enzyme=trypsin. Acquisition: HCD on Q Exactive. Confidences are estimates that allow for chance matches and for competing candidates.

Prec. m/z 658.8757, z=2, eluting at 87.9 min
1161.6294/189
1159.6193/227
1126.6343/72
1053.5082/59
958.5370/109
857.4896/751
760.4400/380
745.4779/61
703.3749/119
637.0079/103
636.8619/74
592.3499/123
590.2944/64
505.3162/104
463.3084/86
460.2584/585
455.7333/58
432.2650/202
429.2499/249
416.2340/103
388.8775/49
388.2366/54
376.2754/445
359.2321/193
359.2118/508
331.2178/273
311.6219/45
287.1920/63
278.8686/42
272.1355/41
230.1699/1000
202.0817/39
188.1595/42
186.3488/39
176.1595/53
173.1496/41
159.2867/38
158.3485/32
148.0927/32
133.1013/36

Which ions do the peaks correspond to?
- y1 +K[TMT6plex], 376.2754
- y2 +E, 505.3162
- y3 +S, 592.3499
- y5 +PA, 760.4400
- y6 +P, 857.4896
- y6^2, 429.2499
- y7 +T, 958.5370
- b1 +[TMT6plex]-E, 359.2118
- b2 +T, 460.2584
- a1, 331.2178
- a2, 432.2650
- intact tag, 230.1699

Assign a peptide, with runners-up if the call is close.
[TMT6plex]-ETPPASEK[TMT6plex] (confidence 0.99)

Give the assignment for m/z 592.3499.
mz=592.3499; ion=y3; description=the last 3 residues (SEK), charge 1+

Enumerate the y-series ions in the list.
y1, y2, y3, y5, y6 and y7.